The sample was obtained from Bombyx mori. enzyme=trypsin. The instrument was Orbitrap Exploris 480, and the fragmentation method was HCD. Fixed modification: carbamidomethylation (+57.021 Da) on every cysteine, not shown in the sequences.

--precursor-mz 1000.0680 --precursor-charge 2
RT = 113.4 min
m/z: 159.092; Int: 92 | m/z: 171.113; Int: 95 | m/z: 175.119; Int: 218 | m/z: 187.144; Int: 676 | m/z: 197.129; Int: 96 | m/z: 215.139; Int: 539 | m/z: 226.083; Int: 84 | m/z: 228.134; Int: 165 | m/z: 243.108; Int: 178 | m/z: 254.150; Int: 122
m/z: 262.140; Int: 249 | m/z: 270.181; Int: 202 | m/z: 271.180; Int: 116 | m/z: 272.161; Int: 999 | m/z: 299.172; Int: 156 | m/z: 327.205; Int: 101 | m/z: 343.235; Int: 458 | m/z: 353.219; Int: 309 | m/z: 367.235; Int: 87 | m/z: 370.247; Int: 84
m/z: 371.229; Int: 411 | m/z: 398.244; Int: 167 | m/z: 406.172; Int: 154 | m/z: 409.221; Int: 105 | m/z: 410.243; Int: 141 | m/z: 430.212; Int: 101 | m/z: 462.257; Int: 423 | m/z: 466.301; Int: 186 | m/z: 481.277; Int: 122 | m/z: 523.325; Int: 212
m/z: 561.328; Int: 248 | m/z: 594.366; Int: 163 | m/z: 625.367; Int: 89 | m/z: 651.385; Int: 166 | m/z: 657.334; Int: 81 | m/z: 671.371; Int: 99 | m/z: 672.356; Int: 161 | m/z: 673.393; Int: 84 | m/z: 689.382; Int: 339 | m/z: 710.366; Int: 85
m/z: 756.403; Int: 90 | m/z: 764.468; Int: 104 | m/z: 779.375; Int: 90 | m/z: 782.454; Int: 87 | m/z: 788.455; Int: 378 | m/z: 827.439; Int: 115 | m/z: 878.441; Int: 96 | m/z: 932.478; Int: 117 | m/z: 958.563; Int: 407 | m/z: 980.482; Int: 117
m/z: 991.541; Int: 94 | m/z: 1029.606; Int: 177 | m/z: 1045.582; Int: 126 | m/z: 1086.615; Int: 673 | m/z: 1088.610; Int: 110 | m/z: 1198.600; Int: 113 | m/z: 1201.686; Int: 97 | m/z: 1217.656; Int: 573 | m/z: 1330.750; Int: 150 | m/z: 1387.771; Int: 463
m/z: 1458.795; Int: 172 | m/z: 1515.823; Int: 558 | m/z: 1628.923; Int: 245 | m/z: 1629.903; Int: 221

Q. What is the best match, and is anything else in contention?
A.
  TIGVLGAGLMGAGIVQVSIDK | 0.99

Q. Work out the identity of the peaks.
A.
272.16 → b3
187.14 → a2
1086.62 → y11
1217.66 → y12
1515.82 → y16
215.14 → b2
1387.77 → y14
343.24 → a4
462.26 → y4
371.23 → b4
958.56 → y9
788.46 → y7
689.38 → y6
353.22 → b4-H2O
262.14 → y2
561.33 → y5
1628.92 → y17
523.33 → b6-H2O
270.18 → IGV internal
466.30 → b5-H2O
1029.61 → y10
1458.80 → y15
651.39 → b8-H2O
228.13 → VQ internal
594.37 → b7-H2O
672.36 → y6-NH3
299.17 → LGAG internal
1330.75 → y13
254.15 → b3-H2O
764.47 → b9-H2O
327.21 → VQV internal
671.37 → y6-H2O
197.13 → b2-H2O
171.11 → IG internal
991.54 → p-NH3^2